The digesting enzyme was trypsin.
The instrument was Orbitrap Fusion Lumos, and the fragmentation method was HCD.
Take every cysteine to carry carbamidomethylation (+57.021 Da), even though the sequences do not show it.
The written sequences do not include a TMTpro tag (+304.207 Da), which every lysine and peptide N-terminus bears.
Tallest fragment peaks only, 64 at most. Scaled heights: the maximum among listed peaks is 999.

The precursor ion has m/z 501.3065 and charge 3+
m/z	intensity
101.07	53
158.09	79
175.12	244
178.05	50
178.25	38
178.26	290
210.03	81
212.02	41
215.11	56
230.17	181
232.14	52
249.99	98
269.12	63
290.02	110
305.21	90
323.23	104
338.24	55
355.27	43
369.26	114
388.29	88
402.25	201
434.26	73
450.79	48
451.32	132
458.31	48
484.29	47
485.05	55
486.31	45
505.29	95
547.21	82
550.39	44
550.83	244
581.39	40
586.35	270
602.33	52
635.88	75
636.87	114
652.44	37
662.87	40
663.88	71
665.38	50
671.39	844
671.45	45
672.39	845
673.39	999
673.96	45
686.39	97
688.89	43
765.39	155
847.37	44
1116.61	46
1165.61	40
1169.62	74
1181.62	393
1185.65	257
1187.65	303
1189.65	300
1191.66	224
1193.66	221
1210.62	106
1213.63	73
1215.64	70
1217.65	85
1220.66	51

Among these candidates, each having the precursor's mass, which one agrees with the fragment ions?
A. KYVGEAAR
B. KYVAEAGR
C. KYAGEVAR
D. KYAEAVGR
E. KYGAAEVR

D
Matches among the b and y ions: 5 for A, 7 for B, 6 for C, 11 for D and 5 for E.

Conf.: 0.99
Identified fragments:
158.09	y1-NH3
175.12	y1
215.11	y2-NH3
232.14	y2
305.21	tag ion
369.26	b1 2+
402.25	y4
450.79	b2 2+
486.31	b3 2+
550.83	b4 2+
586.35	b5 2+
602.33	y6
635.88	b6 2+
765.39	y7